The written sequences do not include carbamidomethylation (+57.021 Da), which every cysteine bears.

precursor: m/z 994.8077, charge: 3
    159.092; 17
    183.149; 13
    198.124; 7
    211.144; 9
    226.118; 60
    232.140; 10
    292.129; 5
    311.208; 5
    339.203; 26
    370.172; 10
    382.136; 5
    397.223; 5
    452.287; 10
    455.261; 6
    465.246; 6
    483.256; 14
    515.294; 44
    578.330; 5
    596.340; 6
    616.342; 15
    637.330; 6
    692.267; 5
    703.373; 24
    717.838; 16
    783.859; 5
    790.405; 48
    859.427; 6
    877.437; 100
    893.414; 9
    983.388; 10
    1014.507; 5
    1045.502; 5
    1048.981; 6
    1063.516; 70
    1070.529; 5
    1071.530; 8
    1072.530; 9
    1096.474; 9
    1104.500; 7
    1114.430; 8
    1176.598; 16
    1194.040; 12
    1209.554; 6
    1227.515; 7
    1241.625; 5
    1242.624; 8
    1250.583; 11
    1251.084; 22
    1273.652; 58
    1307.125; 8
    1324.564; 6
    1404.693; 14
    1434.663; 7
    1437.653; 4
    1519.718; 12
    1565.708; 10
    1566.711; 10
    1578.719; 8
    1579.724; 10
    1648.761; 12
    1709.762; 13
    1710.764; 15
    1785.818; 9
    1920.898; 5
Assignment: GSPQILYQFYHEDMPLWSSSTPSVGR - 0.99
Elemental formula: C135H196N34O41S
Theoretical neutral mass: 2981.4018 Da
Mass error: -0.2 ppm
Intensity explained: 82%
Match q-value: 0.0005
Species: Homo sapiens
Measured neutral mass: 2981.401 Da
Identified fragments:
  159.092 W immonium
  183.149 int PL-CO
  198.124 int PQ-CO
  211.144 int PL
  226.118 int PQ
  232.140 y2
  292.129 int YQ
  339.203 int PQI
  370.172 b4
  382.136 int HED
  397.223 int PLW
  452.287 int PQIL
  455.261 a5
  465.246 b5-H2O
  483.256 b5
  515.294 y5
  578.330 b6-H2O
  596.340 b6
  616.342 y6
  637.330 y12^2
  703.373 y7
  790.405 y8
  859.427 y9-H2O
  877.437 y9
  893.414 y16^2
  1045.502 y10-H2O
  1063.516 y10
  1176.598 y11
  1194.040 y20^2
  1250.583 y21^2
  1251.084 y21^2+i
  1273.652 y12
  1307.125 y22^2
  1404.693 y13
  1519.718 y14
  1578.719 b13
  1579.724 b13+i
  1648.761 y15
  1709.762 b14
  1710.764 b14+i
  1785.818 y16

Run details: The sample comes from Homo sapiens. The peptides result from digestion with trypsin. MS instrument: Orbitrap Fusion Lumos | fragmentation: HCD.